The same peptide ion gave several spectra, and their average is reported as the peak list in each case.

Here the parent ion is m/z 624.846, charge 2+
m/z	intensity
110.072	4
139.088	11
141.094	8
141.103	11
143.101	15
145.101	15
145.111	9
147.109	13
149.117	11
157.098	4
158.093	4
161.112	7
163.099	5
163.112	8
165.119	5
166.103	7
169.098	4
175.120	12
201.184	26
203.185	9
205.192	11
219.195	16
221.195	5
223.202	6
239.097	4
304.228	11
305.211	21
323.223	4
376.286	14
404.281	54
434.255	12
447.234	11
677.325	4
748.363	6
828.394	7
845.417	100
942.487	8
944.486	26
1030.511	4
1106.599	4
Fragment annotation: y1 at 175.12 | y4 at 447.23 | y6 at 677.33 | y7 at 748.36 | y8 at 845.42 | b1 at 404.28 | y1-NH3 at 158.09 | y8-NH3 at 828.39 | a1 at 376.29 | int(PA-CO) at 141.10 | int(PA) at 169.10 | cleaved tag at 305.21
Proposed sequence: [+304.2054]-VPATESQGR
Confidence: 0.99
PTMs: an iTRAQ 8-plex tag on the N-terminus | Matched intensity: 48% | Bond coverage: 5 of 8 | Protein match: Peptide chain release factor RF1 (prfA, P0A7I0)

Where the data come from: Biological source: Escherichia coli. The spectra were recorded with HCD fragmentation.